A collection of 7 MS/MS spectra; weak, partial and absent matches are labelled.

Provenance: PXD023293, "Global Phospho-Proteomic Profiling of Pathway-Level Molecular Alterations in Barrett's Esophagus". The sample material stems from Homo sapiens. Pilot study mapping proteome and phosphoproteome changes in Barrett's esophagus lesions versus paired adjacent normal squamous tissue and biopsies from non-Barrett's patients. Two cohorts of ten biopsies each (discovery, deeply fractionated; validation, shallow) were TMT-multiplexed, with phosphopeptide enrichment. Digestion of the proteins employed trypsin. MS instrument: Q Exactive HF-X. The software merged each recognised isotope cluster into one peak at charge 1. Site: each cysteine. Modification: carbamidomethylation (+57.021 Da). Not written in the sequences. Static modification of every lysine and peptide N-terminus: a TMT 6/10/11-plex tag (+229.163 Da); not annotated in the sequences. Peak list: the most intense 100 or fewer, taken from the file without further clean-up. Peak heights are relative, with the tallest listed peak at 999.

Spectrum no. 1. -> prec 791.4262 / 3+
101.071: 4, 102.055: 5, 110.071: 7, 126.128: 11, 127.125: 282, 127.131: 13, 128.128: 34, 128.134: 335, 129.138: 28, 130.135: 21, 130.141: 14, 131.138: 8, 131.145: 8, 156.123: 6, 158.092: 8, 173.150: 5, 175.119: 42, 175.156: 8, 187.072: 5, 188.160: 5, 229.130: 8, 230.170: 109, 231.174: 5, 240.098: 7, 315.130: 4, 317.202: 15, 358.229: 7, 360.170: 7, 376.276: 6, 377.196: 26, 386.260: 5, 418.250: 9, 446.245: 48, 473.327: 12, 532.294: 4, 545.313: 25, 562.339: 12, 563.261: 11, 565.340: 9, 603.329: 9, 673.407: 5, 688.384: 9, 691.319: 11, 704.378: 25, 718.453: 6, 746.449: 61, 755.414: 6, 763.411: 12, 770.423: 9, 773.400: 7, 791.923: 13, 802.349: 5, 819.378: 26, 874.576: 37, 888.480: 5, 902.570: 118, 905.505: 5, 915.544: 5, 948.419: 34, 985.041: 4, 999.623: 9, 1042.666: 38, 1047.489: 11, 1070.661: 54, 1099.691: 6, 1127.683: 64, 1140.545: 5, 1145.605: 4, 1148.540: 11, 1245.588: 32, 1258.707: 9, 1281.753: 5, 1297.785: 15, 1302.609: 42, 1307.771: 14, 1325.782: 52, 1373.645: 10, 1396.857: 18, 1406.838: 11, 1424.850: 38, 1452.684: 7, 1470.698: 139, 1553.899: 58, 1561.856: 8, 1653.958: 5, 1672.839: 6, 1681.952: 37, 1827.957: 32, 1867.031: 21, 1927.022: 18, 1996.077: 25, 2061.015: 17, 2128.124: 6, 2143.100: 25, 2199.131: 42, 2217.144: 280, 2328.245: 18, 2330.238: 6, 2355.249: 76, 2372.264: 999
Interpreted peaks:
  175.119 y(1)
  377.196 y(3)
  563.261 y(5)
  691.319 y(6)
  819.378 y(7)
  948.419 y(8)
  1047.489 y(9)
  1148.540 y(10)
  1245.588 y(11)
  1302.609 y(12)
  1373.645 y(13)
  1470.698 y(14)
  1827.957 y(15)
  1927.022 y(16)
  317.202 b(1)
  446.245 b(2)
  545.313 b(3)
  902.570 b(4)
  999.623 b(5)
  1070.661 b(6)
  1127.683 b(7)
  1325.782 b(9)
  1424.850 b(10)
  1553.899 b(11)
  1681.952 b(12)
  905.505 b(13)^2+
  1867.031 b(14)
  1996.077 b(15)
  158.092 y(1)-17
  229.130 y(2)-17
  360.170 y(3)-17
  802.349 y(7)-17
  1452.684 y(14)-18
  1307.771 b(9)-18
  1406.838 b(10)-18
  418.250 a(2)
  874.576 a(4)
  1042.666 a(6)
  1099.691 a(7)
  1297.785 a(9)
  1396.857 a(10)
  1653.958 a(12)
  2372.264 parent
  315.130 internal QGE
  101.071 imm(Q)
  102.055 imm(E)
  230.170 tag ion
  126.128 reporter
  127.125 reporter
  127.131 reporter
  128.128 reporter
  128.134 reporter
  129.138 reporter
  130.135 reporter
  130.141 reporter
  131.138 reporter
  131.145 reporter
  231.174 tag ion M+1
Candidate sequences:
- SEVKPAGPTVEQQGEMAR - 99%
Backbone bonds with an ion: 16 of 17
Order not shown by the fragments: M16-A17

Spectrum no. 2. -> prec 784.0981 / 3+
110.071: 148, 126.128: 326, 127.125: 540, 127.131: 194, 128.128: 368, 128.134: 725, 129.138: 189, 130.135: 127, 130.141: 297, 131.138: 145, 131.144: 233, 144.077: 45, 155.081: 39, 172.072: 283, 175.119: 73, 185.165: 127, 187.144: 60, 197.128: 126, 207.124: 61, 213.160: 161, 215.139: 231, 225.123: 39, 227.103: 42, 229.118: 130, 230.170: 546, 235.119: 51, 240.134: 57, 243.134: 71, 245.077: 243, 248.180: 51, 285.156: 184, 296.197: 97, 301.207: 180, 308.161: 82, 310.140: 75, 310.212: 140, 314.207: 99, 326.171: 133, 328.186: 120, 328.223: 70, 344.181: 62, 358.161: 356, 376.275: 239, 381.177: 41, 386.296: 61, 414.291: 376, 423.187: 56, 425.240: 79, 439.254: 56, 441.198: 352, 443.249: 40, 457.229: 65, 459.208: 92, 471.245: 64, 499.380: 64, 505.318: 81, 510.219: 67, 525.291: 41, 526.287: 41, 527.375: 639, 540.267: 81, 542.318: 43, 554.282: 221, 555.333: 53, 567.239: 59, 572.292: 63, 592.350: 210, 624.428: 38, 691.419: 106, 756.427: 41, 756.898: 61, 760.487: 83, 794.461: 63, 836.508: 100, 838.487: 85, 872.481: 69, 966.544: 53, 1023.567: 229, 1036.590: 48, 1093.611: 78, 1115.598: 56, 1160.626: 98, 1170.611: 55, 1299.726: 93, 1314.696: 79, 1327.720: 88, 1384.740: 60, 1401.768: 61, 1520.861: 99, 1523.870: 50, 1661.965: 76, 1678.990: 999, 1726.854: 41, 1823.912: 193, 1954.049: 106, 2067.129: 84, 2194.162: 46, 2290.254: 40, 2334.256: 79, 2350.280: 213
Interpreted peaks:
  376.275 y(1)
  505.318 y(2)
  592.350 y(3)
  691.419 y(4)
  838.487 y(5)
  966.544 y(6)
  1023.567 y(7)
  1160.626 y(8)
  1314.696 y(10)
  1726.854 y(14)
  1823.912 y(15)
  301.207 b(1)
  414.291 b(2)
  527.375 b(3)
  624.428 b(4)
  836.508 b(6)
  1036.590 b(8)
  1093.611 b(9)
  1327.720 b(11)
  1384.740 b(12)
  756.898 b(13)^2+
  386.296 a(2)
  499.380 a(3)
  1299.726 a(11)
  2350.280 parent
  310.140 internal PPD
  381.177 internal PPDA
  510.219 internal PPDAE
  567.239 internal PPDAEG
  110.071 imm(H)
  230.170 tag ion
  126.128 reporter
  127.125 reporter
  127.131 reporter
  128.128 reporter
  128.134 reporter
  129.138 reporter
  130.135 reporter
  130.141 reporter
  131.138 reporter
  131.144 reporter
Candidate sequences:
- ALLPPDAEGPHGQFVSEK - 99%
Backbone bonds with an ion: 15 of 17
Order not shown by the fragments: P5-D6, A7-E8

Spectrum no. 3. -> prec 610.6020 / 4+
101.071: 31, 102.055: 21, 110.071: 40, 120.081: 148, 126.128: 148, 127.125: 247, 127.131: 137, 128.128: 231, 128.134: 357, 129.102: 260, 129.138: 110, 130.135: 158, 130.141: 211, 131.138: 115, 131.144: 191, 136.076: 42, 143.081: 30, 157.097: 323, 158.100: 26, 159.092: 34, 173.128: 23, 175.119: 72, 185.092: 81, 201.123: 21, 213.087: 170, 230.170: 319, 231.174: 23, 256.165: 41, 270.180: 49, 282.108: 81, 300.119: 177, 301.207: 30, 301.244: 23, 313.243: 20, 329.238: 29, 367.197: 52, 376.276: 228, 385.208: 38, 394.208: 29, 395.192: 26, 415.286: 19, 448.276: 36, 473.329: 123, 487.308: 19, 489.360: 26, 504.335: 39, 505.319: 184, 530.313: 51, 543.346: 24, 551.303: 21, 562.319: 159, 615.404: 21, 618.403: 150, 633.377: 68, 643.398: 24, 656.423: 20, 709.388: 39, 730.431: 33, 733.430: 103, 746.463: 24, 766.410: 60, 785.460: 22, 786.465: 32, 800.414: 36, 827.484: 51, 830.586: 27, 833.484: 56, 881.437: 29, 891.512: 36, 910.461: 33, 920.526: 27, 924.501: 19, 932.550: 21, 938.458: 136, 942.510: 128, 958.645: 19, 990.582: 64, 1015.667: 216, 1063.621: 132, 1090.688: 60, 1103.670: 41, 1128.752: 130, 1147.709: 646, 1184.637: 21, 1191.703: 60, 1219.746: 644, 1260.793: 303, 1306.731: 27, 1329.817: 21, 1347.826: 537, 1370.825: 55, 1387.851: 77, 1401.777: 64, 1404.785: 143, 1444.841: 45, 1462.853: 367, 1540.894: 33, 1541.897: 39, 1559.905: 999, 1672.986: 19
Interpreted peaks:
  376.276 y(1)
  473.329 y(2)
  830.586 y(3)
  958.645 y(4)
  1015.667 y(5)
  1128.752 y(6)
  1387.851 y(8)
  1672.986 y(11)
  301.207 b(1)
  448.276 b(2)
  562.319 b(3)
  709.388 b(4)
  766.410 b(5)
  881.437 b(6)
  938.458 b(7)
  1370.825 y(8)-17
  910.461 a(7)
  101.071 imm(Q)
  120.081 imm(F)
  230.170 tag ion
  126.128 reporter
  127.125 reporter
  127.131 reporter
  128.128 reporter
  128.134 reporter
  129.138 reporter
  130.135 reporter
  130.141 reporter
  131.138 reporter
  131.144 reporter
  231.174 tag ion M+1
Candidate sequences:
- AFNFGN[Deamidated]GLQMLGQKPK selected as M+1 - 90%
Backbone bonds with an ion: 14 of 15
Order not shown by the fragments: Q9-M10

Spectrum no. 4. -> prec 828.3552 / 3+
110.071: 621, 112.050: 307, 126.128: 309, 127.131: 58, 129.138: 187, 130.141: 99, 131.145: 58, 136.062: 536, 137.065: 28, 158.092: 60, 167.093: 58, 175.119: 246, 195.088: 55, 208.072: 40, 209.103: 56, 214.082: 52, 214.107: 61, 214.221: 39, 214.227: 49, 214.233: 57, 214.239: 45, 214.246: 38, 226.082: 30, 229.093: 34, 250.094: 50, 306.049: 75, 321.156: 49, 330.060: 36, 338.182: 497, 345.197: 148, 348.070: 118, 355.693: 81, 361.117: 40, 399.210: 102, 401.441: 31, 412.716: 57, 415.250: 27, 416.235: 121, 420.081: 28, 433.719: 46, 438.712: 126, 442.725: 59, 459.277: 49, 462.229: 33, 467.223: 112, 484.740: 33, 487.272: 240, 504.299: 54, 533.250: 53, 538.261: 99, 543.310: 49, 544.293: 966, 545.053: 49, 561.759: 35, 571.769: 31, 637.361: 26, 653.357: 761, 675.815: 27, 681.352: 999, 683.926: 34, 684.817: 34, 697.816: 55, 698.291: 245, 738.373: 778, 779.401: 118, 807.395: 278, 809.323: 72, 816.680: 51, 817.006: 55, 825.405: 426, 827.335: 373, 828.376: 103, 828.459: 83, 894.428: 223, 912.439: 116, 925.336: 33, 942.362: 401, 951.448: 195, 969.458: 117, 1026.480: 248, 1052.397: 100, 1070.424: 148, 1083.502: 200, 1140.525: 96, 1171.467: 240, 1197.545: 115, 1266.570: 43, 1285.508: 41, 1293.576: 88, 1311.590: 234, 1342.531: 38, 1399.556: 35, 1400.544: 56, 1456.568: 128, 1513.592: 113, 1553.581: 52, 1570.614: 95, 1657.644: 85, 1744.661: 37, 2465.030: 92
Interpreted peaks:
  175.119 y(1)
  338.182 y(2)
  467.223 y(3)
  538.261 y(4)
  698.291 y(5)
  942.362 y(7)
  1070.424 y(8)
  1171.467 y(9)
  1285.508 y(10)
  1342.531 y(11)
  1399.556 y(12)
  1456.568 y(13)
  1513.592 y(14)
  1570.614 y(15)
  1657.644 y(16)
  345.197 b(1)
  416.235 b(2)
  487.272 b(3)
  544.293 b(4)
  681.352 b(5)
  738.373 b(6)
  825.405 b(7)
  912.439 b(8)
  969.458 b(9)
  1026.480 b(10)
  1083.502 b(11)
  1140.525 b(12)
  1197.545 b(13)
  1311.590 b(14)
  158.092 y(1)-17
  321.156 y(2)-17
  809.323 y(6)-18
  925.336 y(7)-17
  1553.581 y(15)-17
  399.210 b(2)-17
  807.395 b(7)-18
  894.428 b(8)-18
  951.448 b(9)-18
  533.250 b(11)-18^2+
  561.759 b(12)-18^2+
  1293.576 b(14)-18
  697.816 b(15)-18^2+
  459.277 a(3)
  653.357 a(5)
  167.093 internal GH-28
  195.088 internal GH
  229.093 internal GGN
  361.117 internal ECA
  110.071 imm(H)
  126.128 reporter
  127.131 reporter
  129.138 reporter
  130.141 reporter
  131.145 reporter
Candidate sequences:
- N[Deamidated]AAGHGSSGGGGGNTQDECAEYR selected as M+1 - 90%
Backbone bonds with an ion: 21 of 22
Order not shown by the fragments: D17-E18

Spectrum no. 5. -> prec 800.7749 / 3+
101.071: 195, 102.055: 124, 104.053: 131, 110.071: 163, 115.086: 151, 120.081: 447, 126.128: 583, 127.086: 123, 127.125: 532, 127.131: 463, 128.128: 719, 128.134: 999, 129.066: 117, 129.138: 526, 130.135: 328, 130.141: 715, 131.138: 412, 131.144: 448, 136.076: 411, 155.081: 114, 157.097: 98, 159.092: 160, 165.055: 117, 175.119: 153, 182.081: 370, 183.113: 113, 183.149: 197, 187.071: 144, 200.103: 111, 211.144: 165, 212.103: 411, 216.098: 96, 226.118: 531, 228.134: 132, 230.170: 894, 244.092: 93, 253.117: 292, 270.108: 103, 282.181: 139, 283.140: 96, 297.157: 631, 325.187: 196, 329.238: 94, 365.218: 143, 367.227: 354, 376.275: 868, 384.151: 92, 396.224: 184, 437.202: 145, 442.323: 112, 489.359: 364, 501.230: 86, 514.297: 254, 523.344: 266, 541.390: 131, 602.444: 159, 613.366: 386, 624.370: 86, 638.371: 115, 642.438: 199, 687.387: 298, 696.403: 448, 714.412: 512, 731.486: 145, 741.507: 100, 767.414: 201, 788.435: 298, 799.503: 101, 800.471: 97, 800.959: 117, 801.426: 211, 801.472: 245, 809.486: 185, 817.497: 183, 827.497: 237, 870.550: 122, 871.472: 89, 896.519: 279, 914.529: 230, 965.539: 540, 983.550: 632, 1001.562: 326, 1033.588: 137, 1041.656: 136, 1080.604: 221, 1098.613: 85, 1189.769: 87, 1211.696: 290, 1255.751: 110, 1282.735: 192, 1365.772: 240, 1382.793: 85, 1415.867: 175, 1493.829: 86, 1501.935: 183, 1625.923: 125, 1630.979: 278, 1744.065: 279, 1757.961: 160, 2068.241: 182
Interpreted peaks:
  182.081 y(1)
  253.117 y(2)
  367.227 b(1)
  514.297 b(2)
  613.366 b(3)
  714.412 b(4)
  827.497 b(5)
  914.529 b(6)
  1001.562 b(7)
  1098.613 b(8)
  1211.696 b(9)
  1282.735 b(10)
  696.403 b(4)-18
  809.486 b(5)-18
  896.519 b(6)-18
  983.550 b(7)-18
  1080.604 b(8)-18
  1365.772 b(11)-18
  1493.829 b(12)-18
  799.503 a(5)
  200.103 internal GAA
  228.134 internal AVG
  282.181 internal PLA
  297.157 internal PQA
  396.224 internal PQAV
  624.370 internal PLATQI
  101.071 imm(Q)
  110.071 imm(H)
  120.081 imm(F)
  136.076 imm(Y)
  230.170 tag ion
  126.128 reporter
  127.125 reporter
  127.131 reporter
  128.128 reporter
  128.134 reporter
  129.138 reporter
  130.135 reporter
  130.141 reporter
  131.138 reporter
  131.144 reporter
Candidate sequences:
- HFVTISSPLATQIPQAVGAAY - 99%
Backbone bonds with an ion: 12 of 20
Order not shown by the fragments: T11-A19

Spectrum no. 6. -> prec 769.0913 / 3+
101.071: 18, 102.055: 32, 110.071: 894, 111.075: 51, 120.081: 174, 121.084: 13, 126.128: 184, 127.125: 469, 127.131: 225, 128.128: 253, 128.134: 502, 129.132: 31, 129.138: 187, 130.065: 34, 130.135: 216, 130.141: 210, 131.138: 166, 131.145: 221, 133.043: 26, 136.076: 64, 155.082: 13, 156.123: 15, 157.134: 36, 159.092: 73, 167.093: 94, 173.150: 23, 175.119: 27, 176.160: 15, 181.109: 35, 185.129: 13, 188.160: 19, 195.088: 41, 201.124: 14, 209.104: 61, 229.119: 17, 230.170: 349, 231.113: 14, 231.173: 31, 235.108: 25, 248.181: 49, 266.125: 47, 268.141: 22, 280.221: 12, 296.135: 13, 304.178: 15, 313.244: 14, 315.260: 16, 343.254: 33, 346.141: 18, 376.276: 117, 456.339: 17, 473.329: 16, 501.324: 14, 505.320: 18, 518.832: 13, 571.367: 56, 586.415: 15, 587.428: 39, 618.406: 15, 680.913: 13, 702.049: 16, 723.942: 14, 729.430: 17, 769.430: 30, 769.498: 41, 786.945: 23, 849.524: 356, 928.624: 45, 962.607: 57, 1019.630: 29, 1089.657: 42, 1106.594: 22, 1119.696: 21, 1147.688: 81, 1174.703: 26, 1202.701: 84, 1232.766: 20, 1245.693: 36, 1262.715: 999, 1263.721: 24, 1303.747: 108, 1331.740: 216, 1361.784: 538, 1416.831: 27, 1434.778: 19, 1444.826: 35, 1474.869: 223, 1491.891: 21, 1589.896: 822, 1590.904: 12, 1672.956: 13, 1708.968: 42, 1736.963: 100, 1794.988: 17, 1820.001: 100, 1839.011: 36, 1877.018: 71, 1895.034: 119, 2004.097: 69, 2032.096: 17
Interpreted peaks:
  587.428 b(1)
  849.524 b(3)
  962.607 b(4)
  1019.630 b(5)
  1147.688 b(6)
  1262.715 b(7)
  1361.784 b(8)
  1474.869 b(9)
  1589.896 b(10)
  1736.963 b(11)
  1895.034 b(13)
  2032.096 b(14)
  185.129 y(2)-18
  1245.693 b(7)-17
  729.430 b(9)-17^2+
  786.945 b(10)-17^2+
  1820.001 b(12)-18
  1877.018 b(13)-18
  1119.696 a(6)
  1708.968 a(11)
  2004.097 a(14)
  167.093 internal GH-28
  181.109 internal HA-28
  195.088 internal GH
  201.124 internal DL-28
  209.104 internal HA
  229.119 internal DL
  266.125 internal GHA
  296.135 internal TGH
  101.071 imm(Q)
  110.071 imm(H)
  120.081 imm(F)
  230.170 tag ion
  126.128 reporter
  127.125 reporter
  127.131 reporter
  128.128 reporter
  128.134 reporter
  129.132 reporter
  129.138 reporter
  130.135 reporter
  130.141 reporter
  131.138 reporter
  131.145 reporter
  111.075 imm(H) M+1
  121.084 imm(F) M+1
  231.173 tag ion M+1
  1263.721 b(7) M+1
  1590.904 b(10) M+1
Candidate sequences:
- KFDLGQDVIDFTGHALA - 99%
Backbone bonds with an ion: 12 of 16
Order not shown by the fragments: F2-D3, T12-G13, A15-A17

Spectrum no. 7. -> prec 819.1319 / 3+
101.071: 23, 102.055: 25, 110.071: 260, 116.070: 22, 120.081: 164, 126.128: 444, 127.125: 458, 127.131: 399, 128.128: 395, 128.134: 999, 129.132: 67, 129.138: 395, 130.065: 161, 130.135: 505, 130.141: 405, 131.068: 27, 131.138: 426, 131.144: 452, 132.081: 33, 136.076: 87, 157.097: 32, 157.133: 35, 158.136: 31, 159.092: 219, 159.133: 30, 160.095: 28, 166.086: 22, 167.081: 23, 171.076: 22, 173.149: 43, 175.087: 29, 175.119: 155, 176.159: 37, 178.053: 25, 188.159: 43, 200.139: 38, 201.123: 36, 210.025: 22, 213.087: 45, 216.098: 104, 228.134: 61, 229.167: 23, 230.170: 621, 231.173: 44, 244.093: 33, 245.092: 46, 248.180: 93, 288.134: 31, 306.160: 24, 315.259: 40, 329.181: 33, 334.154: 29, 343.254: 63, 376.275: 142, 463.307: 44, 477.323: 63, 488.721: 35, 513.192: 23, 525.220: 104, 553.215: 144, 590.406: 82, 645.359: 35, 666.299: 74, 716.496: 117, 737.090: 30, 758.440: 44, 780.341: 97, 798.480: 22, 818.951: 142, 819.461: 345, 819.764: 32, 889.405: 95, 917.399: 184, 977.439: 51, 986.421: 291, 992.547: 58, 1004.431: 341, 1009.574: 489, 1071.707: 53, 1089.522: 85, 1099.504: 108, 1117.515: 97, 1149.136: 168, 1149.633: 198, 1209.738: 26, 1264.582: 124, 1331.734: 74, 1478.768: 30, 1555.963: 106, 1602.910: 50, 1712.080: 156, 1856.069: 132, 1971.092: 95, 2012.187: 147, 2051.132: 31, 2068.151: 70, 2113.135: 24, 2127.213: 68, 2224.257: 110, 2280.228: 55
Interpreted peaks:
  376.275 y(1)
  463.307 y(2)
  1209.738 y(6)
  343.254 b(1)
  645.359 b(4)
  758.440 b(5)
  1602.910 b(10)
  315.259 a(1)
  101.071 imm(Q)
  102.055 imm(E)
  120.081 imm(F)
  230.170 tag ion
  126.128 reporter
  127.125 reporter
  127.131 reporter
  128.128 reporter
  128.134 reporter
  129.132 reporter
  129.138 reporter
  130.135 reporter
  130.141 reporter
  131.138 reporter
  131.144 reporter
  231.173 tag ion M+1
Candidate sequences:
- LGMNLMNELKQNFSK selected as M+1 - 75%